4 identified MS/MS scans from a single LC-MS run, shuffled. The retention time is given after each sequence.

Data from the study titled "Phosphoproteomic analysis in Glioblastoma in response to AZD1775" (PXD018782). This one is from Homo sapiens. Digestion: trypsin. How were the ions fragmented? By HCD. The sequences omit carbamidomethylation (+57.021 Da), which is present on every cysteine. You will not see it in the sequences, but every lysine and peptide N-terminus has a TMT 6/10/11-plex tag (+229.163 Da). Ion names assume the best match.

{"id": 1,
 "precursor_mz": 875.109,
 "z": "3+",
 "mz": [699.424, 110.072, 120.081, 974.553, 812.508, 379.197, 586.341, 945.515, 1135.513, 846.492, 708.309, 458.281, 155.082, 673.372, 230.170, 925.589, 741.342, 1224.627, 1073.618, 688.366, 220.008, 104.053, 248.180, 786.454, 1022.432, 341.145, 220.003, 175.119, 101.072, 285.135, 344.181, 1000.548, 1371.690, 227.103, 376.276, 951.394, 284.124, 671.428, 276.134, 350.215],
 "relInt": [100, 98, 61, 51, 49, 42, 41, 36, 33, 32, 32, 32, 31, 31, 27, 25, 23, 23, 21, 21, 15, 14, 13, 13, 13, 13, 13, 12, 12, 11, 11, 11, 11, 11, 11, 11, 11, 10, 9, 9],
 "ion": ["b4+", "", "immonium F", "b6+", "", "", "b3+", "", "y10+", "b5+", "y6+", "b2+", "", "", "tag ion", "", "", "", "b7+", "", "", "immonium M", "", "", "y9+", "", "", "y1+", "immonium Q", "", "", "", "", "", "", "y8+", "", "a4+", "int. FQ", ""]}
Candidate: VEQLFQVMNGILAQDSACSQR (prob. 99%)
Likely co-fragmented peptide: LDQILLNGNNITMLVPGGEGPEV, 3+, precursor 874.81. Ions: 344.181 = y3+; 741.342 = y8+; 812.508 = b5+; 925.589 = b6+
tR = 51.6 min

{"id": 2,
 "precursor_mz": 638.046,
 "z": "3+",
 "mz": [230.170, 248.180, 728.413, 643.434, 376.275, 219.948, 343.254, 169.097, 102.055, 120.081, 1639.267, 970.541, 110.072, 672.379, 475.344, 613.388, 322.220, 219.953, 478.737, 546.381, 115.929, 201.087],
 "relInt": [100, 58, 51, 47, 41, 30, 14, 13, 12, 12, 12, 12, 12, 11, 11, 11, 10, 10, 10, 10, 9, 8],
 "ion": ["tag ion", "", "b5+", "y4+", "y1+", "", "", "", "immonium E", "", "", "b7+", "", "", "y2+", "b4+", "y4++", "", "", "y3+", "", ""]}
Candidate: NVGLDIEAEVPAVK (prob. 99%)
tR = 35.2 min

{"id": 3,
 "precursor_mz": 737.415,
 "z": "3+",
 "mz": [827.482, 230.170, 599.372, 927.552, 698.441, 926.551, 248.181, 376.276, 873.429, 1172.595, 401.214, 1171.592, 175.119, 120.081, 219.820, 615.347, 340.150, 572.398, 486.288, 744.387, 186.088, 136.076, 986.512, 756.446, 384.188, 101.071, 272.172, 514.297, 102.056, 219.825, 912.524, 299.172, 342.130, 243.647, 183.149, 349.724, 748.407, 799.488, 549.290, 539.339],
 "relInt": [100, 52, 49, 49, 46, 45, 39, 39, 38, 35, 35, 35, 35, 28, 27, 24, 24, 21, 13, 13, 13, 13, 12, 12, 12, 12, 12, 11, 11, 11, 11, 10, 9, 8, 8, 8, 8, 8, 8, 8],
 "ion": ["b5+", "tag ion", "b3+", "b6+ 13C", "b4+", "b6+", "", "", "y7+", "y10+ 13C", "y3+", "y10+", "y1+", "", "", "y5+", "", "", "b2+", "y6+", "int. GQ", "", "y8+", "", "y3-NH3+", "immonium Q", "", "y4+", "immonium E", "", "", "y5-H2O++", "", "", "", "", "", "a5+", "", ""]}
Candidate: QQLVEVIGQLEETLPER (prob. 99%)
tR = 47.2 min

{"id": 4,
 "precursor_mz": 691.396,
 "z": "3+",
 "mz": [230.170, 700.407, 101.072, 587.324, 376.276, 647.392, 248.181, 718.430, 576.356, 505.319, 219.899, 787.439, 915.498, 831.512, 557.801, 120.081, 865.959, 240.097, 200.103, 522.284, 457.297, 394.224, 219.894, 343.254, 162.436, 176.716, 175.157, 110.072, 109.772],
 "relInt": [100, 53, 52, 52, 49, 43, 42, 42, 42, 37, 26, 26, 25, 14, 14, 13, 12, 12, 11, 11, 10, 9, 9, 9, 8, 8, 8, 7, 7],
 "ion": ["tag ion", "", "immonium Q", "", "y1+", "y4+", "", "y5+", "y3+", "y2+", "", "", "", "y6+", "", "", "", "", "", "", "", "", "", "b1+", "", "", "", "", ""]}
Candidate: IQDLSQQAQLAAAEK (prob. 99%)
tR = 32.1 min